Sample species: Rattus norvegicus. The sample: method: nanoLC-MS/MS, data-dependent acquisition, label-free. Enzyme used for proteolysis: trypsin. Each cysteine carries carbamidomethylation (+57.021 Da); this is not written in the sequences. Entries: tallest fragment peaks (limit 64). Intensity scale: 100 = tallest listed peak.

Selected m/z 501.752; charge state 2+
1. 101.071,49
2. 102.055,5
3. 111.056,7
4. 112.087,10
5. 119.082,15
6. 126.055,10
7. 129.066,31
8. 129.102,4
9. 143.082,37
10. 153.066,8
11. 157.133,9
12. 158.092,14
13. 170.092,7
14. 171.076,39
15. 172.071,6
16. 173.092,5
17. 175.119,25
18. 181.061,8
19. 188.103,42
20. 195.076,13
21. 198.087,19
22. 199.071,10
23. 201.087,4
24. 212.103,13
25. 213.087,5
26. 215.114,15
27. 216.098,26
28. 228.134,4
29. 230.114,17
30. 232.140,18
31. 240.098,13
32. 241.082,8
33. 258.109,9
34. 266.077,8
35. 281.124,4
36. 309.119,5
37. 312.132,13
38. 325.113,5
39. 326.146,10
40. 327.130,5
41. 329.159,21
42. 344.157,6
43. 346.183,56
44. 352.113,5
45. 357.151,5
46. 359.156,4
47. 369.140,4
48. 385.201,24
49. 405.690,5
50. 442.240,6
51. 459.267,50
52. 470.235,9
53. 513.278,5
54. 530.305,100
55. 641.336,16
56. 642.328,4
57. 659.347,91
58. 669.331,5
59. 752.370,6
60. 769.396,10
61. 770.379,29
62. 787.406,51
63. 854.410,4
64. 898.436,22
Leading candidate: NTQEAINGR, 99%
Mods: none; Molecular formula: C39H67N15O16; Matched intensity: 72%; Cleavages seen: 7 of 8; Precursor neutral mass: 1001.489 Da
Peak identities:
101.07 → immonium Q
102.06 → immonium E
112.09 → immonium R-NH3
158.09 → y1-NH3
172.07 → int. NG
173.09 → int. EA-CO
175.12 → y1
188.10 → a2
198.09 → b2-H2O
199.07 → b2-NH3
201.09 → int. EA
212.10 → int. TQ-H2O
215.11 → y2-NH3
216.10 → b2
228.13 → int. IN
230.11 → int. TQ
232.14 → y2
240.10 → int. QE-H2O
258.11 → int. QE
326.15 → b3-H2O
327.13 → b3-NH3
329.16 → y3-NH3
344.16 → b3
346.18 → y3
359.16 → int. TQE
385.20 → y7-H2O^2
442.24 → y4-NH3
459.27 → y4
513.28 → y5-NH3
530.31 → y5
641.34 → y6-H2O
659.35 → y6
769.40 → y7-H2O
770.38 → y7-NH3
787.41 → y7